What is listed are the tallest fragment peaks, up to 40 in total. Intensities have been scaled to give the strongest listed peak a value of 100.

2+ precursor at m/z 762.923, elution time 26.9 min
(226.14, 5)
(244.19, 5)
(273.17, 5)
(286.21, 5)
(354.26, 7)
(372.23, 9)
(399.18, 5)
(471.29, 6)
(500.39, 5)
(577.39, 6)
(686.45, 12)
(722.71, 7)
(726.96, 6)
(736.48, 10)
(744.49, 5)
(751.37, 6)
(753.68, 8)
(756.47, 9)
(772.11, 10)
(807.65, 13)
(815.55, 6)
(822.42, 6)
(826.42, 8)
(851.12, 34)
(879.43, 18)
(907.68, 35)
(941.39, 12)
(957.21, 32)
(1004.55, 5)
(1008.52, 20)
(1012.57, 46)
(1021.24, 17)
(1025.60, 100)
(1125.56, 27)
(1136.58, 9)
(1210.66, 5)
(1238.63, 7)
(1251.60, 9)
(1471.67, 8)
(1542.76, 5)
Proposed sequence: GGLSGKPIEPIATER 90%
Modifications: none
Chemical formula: C66H113N19O22
Calculated mass: 1523.8308 Da
Matched intensity: 35%
Cleavages seen: 5 of 14
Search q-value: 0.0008
Observed mass: 1523.831 Da
Marked peaks:
mz,ion
686.45,y6
815.55,y7
1025.60,y9
577.39,y10++
1210.66,y11
372.23,b5
500.39,b6
286.21,y2-H2O
399.18,y7-H2O++
1008.52,y9-NH3
1136.58,y10-NH3
354.26,b5-H2O
822.42,b9-NH3

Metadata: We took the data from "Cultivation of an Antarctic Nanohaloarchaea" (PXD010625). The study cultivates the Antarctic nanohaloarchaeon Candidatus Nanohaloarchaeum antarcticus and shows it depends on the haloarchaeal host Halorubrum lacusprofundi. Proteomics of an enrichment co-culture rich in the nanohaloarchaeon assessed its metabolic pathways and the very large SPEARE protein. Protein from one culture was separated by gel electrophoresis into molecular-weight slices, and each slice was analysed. Recorded for this sample: run type: fraction series; organism: Candidatus Nanohaloarchaeum antarcticus with Halorubrum lacusprofundi (enrichment co-culture); material: cells (whole cell protein extract); extract: SDS-PAGE gel slice, in-gel trypsin digest; fraction: gel slice below 52 kDa. Proteins were proteolysed with trypsin. The instrument in this experiment was Orbitrap Fusion Lumos. MS2 resolution: low (0.5 m/z tolerance).